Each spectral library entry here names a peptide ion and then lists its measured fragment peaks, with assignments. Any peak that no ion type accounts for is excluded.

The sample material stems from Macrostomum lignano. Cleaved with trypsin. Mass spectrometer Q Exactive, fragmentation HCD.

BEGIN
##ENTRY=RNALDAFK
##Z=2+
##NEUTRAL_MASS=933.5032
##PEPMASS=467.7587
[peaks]
• 120.081:1.000 (immonium F)
• 129.102:0.669 (y1-H2O+)
• 130.087:0.584 (y1-NH3+)
• 147.113:0.550 (y1+)
• 271.151:0.036 (b2+)
• 276.171:0.035 (y2-H2O+)
• 294.181:0.109 (y2+)
• 342.187:0.062 (b3+)
• 365.218:0.084 (y3+)
• 455.272:0.033 (b4+)
• 553.272:0.089 (b5-NH3+)
• 570.300:0.598 (b5+)
• 613.339:0.052 (a6+)
• 624.311:0.029 (b6-NH3+)
• 641.338:0.223 (b6+)
• 760.411:0.162 (a7+)
• 788.407:0.038 (b7+)
END
Chance of being right: 0.99

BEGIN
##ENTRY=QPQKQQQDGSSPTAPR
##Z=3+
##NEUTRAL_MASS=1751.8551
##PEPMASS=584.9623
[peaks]
• 101.072:0.307 (a1+)
• 175.119:0.161 (y1+)
• 208.108:0.232 (b2-H2O+)
• 209.093:0.151 (b2-NH3+)
• 255.145:0.138 (y2-NH3+)
• 271.159:0.395 (y5++)
• 272.172:0.153 (y2+)
• 305.669:0.055 (b5++)
• 314.675:0.066 (y6++)
• 336.166:0.126 (b3-H2O+)
• 337.151:0.265 (b3-NH3+)
• 343.209:0.085 (y3+)
• 444.256:0.189 (y4+)
• 482.236:0.068 (b8-H2O++)
• 541.310:1.000 (y5+)
• 578.956:0.204 (p-H2O+++)
• 592.322:0.062 (b5-H2O+)
• 593.305:0.085 (b5-NH3+)
• 628.345:0.290 (y6+)
• 715.376:0.169 (y7+)
• 721.365:0.072 (b6-NH3+)
• 772.397:0.339 (y8+)
• 887.423:0.283 (y9+)
END
Chance of being right: 0.99

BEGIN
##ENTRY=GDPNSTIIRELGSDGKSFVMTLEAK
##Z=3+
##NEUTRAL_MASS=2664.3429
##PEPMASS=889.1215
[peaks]
• 102.056:0.042 (immonium E)
• 120.081:0.152 (immonium F)
• 129.103:1.000 (y1-H2O+)
• 130.087:0.261 (y1-NH3+)
• 145.061:0.065 (a2+)
• 147.113:0.313 (y1+)
• 171.113:0.038 (int. LG)
• 173.056:0.052 (b2+)
• 184.108:0.152 (int. PN-CO)
• 186.124:0.185 (int. GK)
• 187.144:0.102 (int. TI-CO)
• 200.140:0.107 (y2-H2O+)
• 201.124:0.059 (y2-NH3+)
• 202.083:0.034 (int. NS)
• 207.113:0.070 (int. SF-CO)
• 212.103:0.554 (int. PN)
• 215.139:0.092 (int. TI)
• 218.150:0.649 (y2+)
• 235.107:0.035 (int. SF)
• 243.133:0.061 (int. EL)
• 270.109:0.041 (b3+)
• 281.125:0.098 (int. PNS-H2O)
• 299.135:0.150 (int. PNS)
• 314.171:0.035 (int. LEA)
• 329.181:0.193 (y3-H2O+)
• 334.176:0.050 (int. SFV)
• 344.182:0.047 (int. TLE)
• 347.193:0.167 (y3+)
• 384.152:0.042 (b4+)
• 460.276:0.111 (y4+)
• 471.183:0.042 (b5+)
• 561.326:0.128 (y5+)
• 605.831:0.042 (y11++)
• 692.364:0.160 (y6+)
• 791.433:0.083 (y7+)
• 831.774:0.153 (y23+++)
• 938.502:0.088 (y8+)
• 1025.533:0.210 (y9+)
• 1141.599:0.050 (y21++)
• 1198.616:0.042 (y22++)
END
Chance of being right: 0.99

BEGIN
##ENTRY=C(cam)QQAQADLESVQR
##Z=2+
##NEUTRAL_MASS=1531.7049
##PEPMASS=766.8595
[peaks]
• 101.072:0.267 (immonium Q)
• 133.043:0.569 (a1+)
• 175.119:0.366 (y1+)
• 200.103:0.109 (int. QA)
• 257.124:0.051 (int. QQ)
• 261.102:0.049 (a2+)
• 271.086:0.175 (b2-H2O+)
• 272.070:0.340 (b2-NH3+)
• 286.150:0.110 (y2-NH3+)
• 289.097:1.000 (b2+)
• 303.178:0.198 (y2+)
• 328.161:0.112 (int. QQA)
• 399.144:0.100 (b3-H2O+)
• 400.129:0.216 (b3-NH3+)
• 402.245:0.075 (y3+)
• 417.155:0.562 (b3+)
• 471.164:0.116 (b4-NH3+)
• 488.193:0.135 (b4+)
• 489.278:0.415 (y4+)
• 618.323:0.189 (y5+)
• 731.407:0.414 (y6+)
• 846.432:0.291 (y7+)
• 917.470:0.465 (y8+)
• 1027.516:0.063 (y9-H2O+)
• 1028.501:0.126 (y9-NH3+)
• 1045.528:0.255 (y9+)
• 1116.566:0.356 (y10+)
• 1227.597:0.092 (y11-NH3+)
• 1244.628:0.173 (y11+)
END
Chance of being right: 0.99

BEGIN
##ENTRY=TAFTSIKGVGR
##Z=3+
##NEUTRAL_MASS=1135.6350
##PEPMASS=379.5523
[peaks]
• 112.087:0.083 (immonium R-NH3)
• 120.081:1.000 (immonium F)
• 145.097:0.352 (a2+)
• 158.092:0.145 (y1-NH3+)
• 173.092:0.088 (b2+)
• 175.119:0.503 (y1+)
• 388.230:0.253 (y4+)
• 409.248:0.114 (y8++)
• 516.324:0.273 (y5+)
• 716.441:0.133 (y7+)
END
Chance of being right: 0.99